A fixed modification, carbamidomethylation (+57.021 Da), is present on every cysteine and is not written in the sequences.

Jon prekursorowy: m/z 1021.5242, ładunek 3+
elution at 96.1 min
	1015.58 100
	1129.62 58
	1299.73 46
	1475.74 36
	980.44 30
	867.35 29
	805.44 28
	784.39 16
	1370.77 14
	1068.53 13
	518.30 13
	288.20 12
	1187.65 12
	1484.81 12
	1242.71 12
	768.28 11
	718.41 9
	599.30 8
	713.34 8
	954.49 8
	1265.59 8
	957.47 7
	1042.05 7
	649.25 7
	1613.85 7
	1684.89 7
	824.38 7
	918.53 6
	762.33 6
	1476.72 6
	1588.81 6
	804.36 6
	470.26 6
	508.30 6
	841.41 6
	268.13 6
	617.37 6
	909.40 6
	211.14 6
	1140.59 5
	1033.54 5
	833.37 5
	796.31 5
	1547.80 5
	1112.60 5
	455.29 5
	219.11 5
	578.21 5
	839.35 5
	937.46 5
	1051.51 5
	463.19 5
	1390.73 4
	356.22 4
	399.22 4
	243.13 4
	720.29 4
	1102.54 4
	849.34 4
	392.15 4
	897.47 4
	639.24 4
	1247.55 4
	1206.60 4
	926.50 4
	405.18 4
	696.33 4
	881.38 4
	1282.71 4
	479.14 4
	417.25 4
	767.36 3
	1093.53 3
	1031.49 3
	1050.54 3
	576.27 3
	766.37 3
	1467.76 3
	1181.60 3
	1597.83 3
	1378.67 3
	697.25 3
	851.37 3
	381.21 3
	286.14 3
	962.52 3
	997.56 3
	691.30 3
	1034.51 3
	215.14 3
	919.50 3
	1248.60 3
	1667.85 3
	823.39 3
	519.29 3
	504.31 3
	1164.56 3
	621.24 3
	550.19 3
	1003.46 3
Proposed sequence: AFADAM[Dioxidation]EVIPSTLAENAGLNPISTVTELR
Reliability: probable
Modifications: dioxidation on M6 | Calculated monoisotopic mass: 3061.5278 Da | Error: +7.5 ppm | Source protein: T-complex protein 1 subunit delta (CCT4, P50991) | Residues: 453-481 | Neutral mass: 3061.551 Da | Stretches of unproven order: A1-F2, A3-D4, A5-M6, P10-L13, L28-R29
What each peak is: 211.14 is internal IP, 215.14 is internal TL, 219.11 is b2, 243.13 is internal EL, 268.13 is internal PST-H2O, 286.14 is internal PST, 288.20 is y2, 392.15 is internal M[Dioxidation]EV, 399.22 is internal IPST, 405.18 is b4, 417.25 is y3, 463.19 is internal AM[Dioxidation]EV, 470.26 is internal PSTLA, 479.14 is internal DAM[Dioxidation]E, 508.30 is y9++, 518.30 is y4, 599.30 is internal PSTLAE, 617.37 is y5, 621.24 is b6-H2O, 639.24 is b6, 718.41 is y6, 768.28 is b7, 805.44 is y7, 849.34 is b8-H2O, 867.35 is b8, 918.53 is y8, 980.44 is b9, 1015.58 is y9, 1033.54 is y20-NH3++, 1042.05 is y20++, 1112.60 is y10-NH3, 1129.62 is y10, 1242.71 is y11, 1247.55 is b12-H2O, 1282.71 is y12-NH3, 1299.73 is y12, 1370.77 is y13, 1378.67 is b13, 1484.81 is y14, 1613.85 is y15, 1667.85 is y16-NH3, 1684.89 is y16

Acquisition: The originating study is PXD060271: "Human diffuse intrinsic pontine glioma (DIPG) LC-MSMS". The sample derives from Homo sapiens. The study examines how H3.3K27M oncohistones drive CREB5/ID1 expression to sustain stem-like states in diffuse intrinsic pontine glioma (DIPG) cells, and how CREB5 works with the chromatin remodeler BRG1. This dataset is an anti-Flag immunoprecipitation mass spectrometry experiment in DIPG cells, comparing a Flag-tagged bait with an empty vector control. Protease for the digest: trypsin. Instrument: Q Exactive HF (fragmentation by HCD).